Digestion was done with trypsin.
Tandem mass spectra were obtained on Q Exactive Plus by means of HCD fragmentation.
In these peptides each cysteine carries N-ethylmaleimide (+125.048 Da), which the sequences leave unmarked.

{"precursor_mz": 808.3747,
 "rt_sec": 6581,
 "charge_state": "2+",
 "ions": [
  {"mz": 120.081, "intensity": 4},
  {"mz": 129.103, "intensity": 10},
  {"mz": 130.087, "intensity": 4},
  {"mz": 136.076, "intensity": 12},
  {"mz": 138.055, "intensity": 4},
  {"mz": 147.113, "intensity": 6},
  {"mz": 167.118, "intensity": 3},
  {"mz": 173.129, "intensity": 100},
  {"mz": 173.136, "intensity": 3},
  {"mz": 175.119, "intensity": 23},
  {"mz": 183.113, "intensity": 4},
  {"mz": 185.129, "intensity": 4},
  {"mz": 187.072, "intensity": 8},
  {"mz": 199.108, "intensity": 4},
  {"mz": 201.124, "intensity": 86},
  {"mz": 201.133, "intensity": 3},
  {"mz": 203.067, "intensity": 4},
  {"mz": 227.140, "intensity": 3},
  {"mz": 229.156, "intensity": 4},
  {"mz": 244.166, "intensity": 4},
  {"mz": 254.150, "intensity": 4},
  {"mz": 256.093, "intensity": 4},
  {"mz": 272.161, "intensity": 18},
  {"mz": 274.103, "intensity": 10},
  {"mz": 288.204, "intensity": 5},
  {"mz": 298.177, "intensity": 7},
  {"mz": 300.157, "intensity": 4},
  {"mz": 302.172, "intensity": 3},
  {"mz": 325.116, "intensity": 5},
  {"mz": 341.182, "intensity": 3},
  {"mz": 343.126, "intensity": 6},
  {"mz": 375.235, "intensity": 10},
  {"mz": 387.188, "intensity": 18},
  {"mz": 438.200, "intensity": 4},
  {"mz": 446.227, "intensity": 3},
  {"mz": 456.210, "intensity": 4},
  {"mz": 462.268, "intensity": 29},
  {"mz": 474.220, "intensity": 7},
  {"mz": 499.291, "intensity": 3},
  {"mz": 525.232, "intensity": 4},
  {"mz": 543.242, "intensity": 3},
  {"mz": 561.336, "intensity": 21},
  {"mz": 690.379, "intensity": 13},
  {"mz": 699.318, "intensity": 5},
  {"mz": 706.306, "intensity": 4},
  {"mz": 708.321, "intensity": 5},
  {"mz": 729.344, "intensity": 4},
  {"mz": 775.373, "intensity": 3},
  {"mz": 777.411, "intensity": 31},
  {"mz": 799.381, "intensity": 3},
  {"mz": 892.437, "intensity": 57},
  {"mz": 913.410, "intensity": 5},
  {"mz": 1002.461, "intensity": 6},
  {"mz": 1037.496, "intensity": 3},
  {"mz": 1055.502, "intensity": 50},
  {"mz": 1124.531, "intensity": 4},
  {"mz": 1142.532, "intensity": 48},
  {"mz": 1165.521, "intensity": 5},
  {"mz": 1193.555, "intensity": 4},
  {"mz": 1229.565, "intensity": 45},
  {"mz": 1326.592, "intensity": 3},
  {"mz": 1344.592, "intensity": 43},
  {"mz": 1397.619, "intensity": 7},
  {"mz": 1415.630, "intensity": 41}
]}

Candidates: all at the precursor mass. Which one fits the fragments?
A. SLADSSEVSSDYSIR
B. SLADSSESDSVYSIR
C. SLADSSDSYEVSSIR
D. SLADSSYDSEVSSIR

(D)

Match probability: 0.99
Annotated peaks:
- a2+, 173.129
- b2+, 201.124
- y8+, 892.437
- y9+, 1055.502
- y10+, 1142.532
- y11+, 1229.565
- y12+, 1344.592
- y13+, 1415.630
- y7+, 777.411
- y4+, 462.268
- y1+, 175.119
- y5+, 561.336
- b4+, 387.188
- b3+, 272.161
- y6+, 690.379
- immonium Y, 136.076
- y3+, 375.235
- int. ADS, 274.103
- int. AD, 187.072
- b5+, 474.220
- y13-H2O+, 1397.619
- y2+, 288.204
- y13-H2O++, 699.318
- y13++, 708.321
- int. DS, 203.067
- a3+, 244.166
- b5-H2O+, 456.210
- b7-H2O+, 706.306
- int. LA, 185.129
- y10-H2O+, 1124.531
- int. ADS-H2O, 256.093
- b3-H2O+, 254.150
- int. LAD, 300.157
- b2-H2O+, 183.113
- b6-H2O+, 543.242
- y9-H2O+, 1037.496
- y12-H2O+, 1326.592
- a5+, 446.227